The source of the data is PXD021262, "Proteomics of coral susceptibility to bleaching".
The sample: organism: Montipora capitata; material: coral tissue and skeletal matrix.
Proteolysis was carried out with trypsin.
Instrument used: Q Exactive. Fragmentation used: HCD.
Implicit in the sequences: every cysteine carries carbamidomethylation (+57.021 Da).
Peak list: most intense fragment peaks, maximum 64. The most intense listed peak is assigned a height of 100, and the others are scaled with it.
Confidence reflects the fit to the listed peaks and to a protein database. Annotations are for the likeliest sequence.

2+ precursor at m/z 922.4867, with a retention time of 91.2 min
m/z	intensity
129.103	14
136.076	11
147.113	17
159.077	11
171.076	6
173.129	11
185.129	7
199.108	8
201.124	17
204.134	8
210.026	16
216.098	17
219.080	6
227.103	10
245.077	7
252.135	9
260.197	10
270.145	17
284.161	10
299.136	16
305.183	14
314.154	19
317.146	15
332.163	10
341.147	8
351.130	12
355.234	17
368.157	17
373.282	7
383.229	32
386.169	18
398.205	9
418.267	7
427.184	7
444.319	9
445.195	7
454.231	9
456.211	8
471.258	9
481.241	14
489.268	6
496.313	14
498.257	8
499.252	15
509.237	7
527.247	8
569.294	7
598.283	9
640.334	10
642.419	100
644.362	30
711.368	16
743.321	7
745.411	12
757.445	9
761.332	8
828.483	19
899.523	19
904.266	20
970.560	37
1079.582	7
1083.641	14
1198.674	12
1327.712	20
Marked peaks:
147.113,y1
260.197,y2
373.282,y3
444.319,y4
642.419,y6
757.445,y7
828.483,y8
899.523,y9
970.560,y10
1083.641,y11
1198.674,y12
1327.712,y13
159.077,b2
216.098,b3
317.146,b4
761.332,b8
129.103,y1-18
299.136,b4-18
386.169,b5-18
499.252,b6-18
743.321,b8-18
185.129,int(IA)
199.108,int(PT)
245.077,int(ED)
252.135,int(PTA-18)
270.145,int(PTA)
383.229,int(PTAI)
445.195,int(SIED)
496.313,int(PTAII)
Peptide call: TGGTSIEDIAAADPTAIIK
Estimated probability: 99%
Mass error: +0.7 ppm
Matched intensity: 56%
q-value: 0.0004
Observed mass: 1842.959 Da
Likely also present: ISMLATM[Oxidation]GYITPEITGK, 2+, precursor 921.48. Ions: b2 201.124, y2 204.134, y3 305.183, b3 332.163, y4 418.267, y6 644.362, y7 745.411